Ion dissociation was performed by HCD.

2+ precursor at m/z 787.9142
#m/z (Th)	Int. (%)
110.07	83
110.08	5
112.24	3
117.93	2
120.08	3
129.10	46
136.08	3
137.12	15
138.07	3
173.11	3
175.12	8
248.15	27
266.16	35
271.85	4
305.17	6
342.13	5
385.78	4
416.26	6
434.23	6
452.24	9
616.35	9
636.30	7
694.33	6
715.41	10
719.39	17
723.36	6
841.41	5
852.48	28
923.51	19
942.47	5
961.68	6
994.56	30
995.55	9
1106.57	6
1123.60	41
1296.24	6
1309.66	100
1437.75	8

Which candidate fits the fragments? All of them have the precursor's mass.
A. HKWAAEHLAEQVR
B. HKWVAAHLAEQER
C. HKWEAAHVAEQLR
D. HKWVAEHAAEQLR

Choice C (HKWEAAHVAEQLR).

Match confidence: very high
Peak identities: {"imm H": 110.07, "y1": 175.12, "b2-H2O": 248.15, "b2": 266.16, "y3": 416.26, "b3-H2O": 434.23, "b3": 452.24, "y5": 616.35, "y6": 715.41, "y12(2+)": 719.39, "b6": 723.36, "y7": 852.48, "y8": 923.51, "b8-NH3": 942.47, "y9": 994.56, "y10-NH3": 1106.57, "y10": 1123.60, "y11": 1309.66, "y12": 1437.75}